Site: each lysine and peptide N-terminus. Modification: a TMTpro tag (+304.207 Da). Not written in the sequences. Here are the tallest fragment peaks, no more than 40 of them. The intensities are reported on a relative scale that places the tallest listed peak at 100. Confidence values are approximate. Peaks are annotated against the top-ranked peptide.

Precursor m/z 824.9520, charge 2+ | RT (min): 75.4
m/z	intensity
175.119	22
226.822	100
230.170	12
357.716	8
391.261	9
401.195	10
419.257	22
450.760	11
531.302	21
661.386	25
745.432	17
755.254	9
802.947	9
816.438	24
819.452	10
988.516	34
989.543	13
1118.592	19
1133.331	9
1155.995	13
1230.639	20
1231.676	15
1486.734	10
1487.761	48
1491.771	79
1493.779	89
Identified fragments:
mz,ion
175.119,y1
531.302,y4
988.516,y9
1230.639,y11
419.257,b1
661.386,b3
819.452,b5
989.543,b7
1118.592,b8
1231.676,b9
401.195,y3-NH3
391.261,a1
816.438,parent-NH3++
Candidates, best first: {"NIEGTVAEIGWR": 0.99}
Elemental formula: C67[13C]7H118N18[15N]2O22
Theoretical neutral mass: 1647.8905 Da
Precursor mass error: -0.6 ppm
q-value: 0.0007
Measured neutral mass: 1647.889 Da
Order not fixed by the main ion series: I2-E3, G4-T5, V6-A7, G10-W11

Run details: Peptides were produced with trypsin as the protease. Note that the instrument was Orbitrap Fusion Lumos.